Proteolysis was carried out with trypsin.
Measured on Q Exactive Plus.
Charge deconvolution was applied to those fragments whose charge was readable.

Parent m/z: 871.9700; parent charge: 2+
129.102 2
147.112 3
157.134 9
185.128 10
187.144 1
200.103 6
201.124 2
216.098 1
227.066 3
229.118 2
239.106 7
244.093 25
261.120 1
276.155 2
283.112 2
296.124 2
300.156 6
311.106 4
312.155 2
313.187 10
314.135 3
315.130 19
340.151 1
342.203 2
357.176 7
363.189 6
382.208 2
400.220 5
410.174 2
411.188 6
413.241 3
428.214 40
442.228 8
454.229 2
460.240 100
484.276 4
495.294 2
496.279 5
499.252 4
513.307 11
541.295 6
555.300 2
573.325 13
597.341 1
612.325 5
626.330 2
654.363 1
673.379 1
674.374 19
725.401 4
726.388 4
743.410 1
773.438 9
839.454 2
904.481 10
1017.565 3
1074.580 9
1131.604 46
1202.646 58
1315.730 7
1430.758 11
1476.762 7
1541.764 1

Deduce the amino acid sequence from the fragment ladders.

A neutral mass of 1741.925 Da follows from the precursor at m/z 871.9700 with charge 2+.

y-ion ladder, read starting at the C-terminus, from H2O plus a proton (19.018):
y1 147.112: +128.094 = K
y2 276.155: +129.043 = E
y3 363.189: +87.034 = S
y4 460.240: +97.051 = P
y5 573.325: +113.085 = L/I
y6 674.374: +101.049 = T
y7 773.438: +99.064 = V
y8 904.481: +131.043 = M
y9 1017.565: +113.084 = L/I
y10 1074.580: +57.015 = G
y11 1131.604: +57.024 = G
y12 1202.646: +71.042 = A
y13 1315.730: +113.084 = L/I
y14 1430.758: +115.028 = D
MH+ - last y ion: 312.17 = a gap that this step does not resolve

From a start of one proton (1.007), the b ions read from the N-terminal end:
b2 185.128: +184.121 = a gap that may be A + L/I (this step gives no order)
b3 313.187: +128.059 = Q
b4 428.214: +115.027 = D
b5 541.295: +113.081 = L/I
b ion 726.388: +185.093 = a gap that may be A + N, or G + Q (this step gives no order)
b ion 839.454: +113.066 = L/I

Result: [gap 184.121]QDLAGGLMVTLPSEK, incomplete where a mass is shown. Mass does not tell L from I, so L stands for either.

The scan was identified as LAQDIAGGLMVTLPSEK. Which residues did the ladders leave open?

184.121: LA, 184.121 by calculation
Its calculated mass is 1741.928 Da, and the precursor gives 1741.925.

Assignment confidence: 99%
Peaks accounted for:
ion	m/z
y1-H2O	129.102
y1	147.112
a2	157.134
b2	185.128
internal-AQ	200.103
internal-VT	201.124
internal-QD-CO	216.098
internal-DI	229.118
internal-QD	244.093
y2	276.155
internal-PSE-H2O	296.124
internal-DIA	300.156
b3	313.187
internal-PSE	314.135
internal-AQD	315.130
internal-QDI	357.176
y3	363.189
a4	400.220
b4-NH3	411.188
b4	428.214
y4-H2O	442.228
y4	460.240
a5	513.307
b5	541.295
y5	573.325
y6	674.374
b8	726.388
y7	773.438
b9	839.454
y8	904.481
y9	1017.565
y10	1074.580
y11	1131.604
y12	1202.646
y13	1315.730
y14	1430.758